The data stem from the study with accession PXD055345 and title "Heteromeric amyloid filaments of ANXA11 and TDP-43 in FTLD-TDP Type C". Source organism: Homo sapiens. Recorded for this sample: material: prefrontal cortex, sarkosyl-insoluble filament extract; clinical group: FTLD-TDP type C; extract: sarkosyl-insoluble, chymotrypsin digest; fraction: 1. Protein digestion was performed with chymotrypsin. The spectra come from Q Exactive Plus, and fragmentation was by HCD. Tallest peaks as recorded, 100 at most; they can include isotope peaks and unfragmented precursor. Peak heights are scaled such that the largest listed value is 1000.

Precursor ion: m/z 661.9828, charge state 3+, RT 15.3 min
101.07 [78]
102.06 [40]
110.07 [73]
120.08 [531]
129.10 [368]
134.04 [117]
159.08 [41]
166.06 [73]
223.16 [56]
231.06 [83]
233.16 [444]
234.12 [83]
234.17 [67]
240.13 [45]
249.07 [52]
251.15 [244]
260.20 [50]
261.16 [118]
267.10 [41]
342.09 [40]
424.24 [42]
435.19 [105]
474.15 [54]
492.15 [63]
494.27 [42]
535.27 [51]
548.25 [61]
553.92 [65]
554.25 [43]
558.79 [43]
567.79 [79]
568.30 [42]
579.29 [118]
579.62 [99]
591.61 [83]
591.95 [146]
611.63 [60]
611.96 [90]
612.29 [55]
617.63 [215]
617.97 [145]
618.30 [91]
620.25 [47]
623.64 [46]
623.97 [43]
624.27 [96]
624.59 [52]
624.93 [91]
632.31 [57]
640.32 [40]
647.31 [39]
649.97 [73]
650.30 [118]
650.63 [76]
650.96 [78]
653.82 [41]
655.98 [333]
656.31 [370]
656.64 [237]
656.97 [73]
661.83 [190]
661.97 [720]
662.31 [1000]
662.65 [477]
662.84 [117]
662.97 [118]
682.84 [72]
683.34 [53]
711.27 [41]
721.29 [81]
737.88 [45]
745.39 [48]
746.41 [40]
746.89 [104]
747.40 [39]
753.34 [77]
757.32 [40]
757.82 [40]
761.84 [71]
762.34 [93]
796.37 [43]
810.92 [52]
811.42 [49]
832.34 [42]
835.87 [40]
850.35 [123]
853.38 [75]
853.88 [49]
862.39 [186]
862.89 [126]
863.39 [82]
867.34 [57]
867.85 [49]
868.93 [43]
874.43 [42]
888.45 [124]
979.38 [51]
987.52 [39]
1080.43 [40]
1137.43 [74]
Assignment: FLSRKNTGTEETKQDDD
Estimated confidence: 0.99
Chemical formula: C81H130N24O34 | Theoretical neutral mass: 1982.9181 Da | Protein's organism: Homo sapiens
Assigned peaks:
  661.97 prec^3+
  120.08 imm(F)
  233.16 a2
  656.31 prec-H2O^3+ 13C
  655.98 prec-H2O^3+
  656.64 prec-H2O^3+ 13C2
  862.39 y15^2+
  862.89 y15^2+ 13C
  850.35 y7
  261.16 b2
  134.04 y1
  746.89 b13^2+
  231.06 y2-H2O
  863.39 y15^2+ 13C2
  721.29 y6
  567.79 b10^2+
  101.07 imm(Q)
  853.38 y15-H2O^2+
  1137.43 y10
  682.84 b12^2+
  234.17 a2 13C
  492.15 y4
  632.31 b11^2+
  474.15 y4-H2O
  683.34 b12^2+ 13C
  249.07 y2
  810.92 b14^2+
  979.38 y8
  811.42 b14^2+ 13C
  853.88 y15-H2O^2+ 13C
  620.25 y5
  737.88 b13-H2O^2+
  558.79 b10-H2O^2+
  424.24 b7^2+
  494.27 b9-H2O^2+
  832.34 y7-H2O
  159.08 int(TG)
  1080.43 y9
  102.06 imm(E)
  987.52 b9-H2O